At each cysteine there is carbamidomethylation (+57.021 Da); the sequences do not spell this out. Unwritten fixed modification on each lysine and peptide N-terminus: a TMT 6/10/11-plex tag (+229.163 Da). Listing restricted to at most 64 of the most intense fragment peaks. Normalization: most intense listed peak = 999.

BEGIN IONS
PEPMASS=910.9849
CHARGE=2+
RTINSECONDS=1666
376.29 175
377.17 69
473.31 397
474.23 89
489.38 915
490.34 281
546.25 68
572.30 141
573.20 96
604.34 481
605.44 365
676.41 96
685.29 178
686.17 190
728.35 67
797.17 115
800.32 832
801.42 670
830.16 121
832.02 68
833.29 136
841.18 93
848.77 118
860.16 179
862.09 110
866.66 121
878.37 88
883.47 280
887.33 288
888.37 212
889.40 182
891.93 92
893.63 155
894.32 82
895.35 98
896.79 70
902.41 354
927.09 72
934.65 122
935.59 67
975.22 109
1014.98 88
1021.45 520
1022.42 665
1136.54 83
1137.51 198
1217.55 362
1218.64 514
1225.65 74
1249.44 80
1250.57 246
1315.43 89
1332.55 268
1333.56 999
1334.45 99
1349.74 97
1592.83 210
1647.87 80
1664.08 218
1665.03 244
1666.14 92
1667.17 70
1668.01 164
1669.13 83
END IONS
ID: GGEVLDSSQDDIK
Reliability: 0.99
Modified residues: only the fixed ones
Calculated mass: 1819.9569 Da
Mass error: -0.9 ppm
Bond coverage: 8 of 12
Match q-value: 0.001
Observed mass: 1819.955 Da
Identified fragments: 489.38 y2; 800.32 b6; 1021.45 y7; 604.34 y3; 473.31 b3; 1217.55 b10; 902.41 parent-H2O^2; 887.33 b7; 490.34 y2 13C; 1332.55 b11; 685.29 b5; 376.29 y1; 572.30 b4; 934.65 y6; 1315.43 b11-NH3; 474.23 b3 13C; 1136.54 y8; 1249.44 y9; 935.59 y6 13C

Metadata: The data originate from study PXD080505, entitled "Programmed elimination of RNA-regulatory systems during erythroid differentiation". Species in the dataset: Homo sapiens and Mus musculus. Proteolysis: trypsin. Ions fragmented via CID. Fragment masses are of low resolution, good to about 0.5 m/z.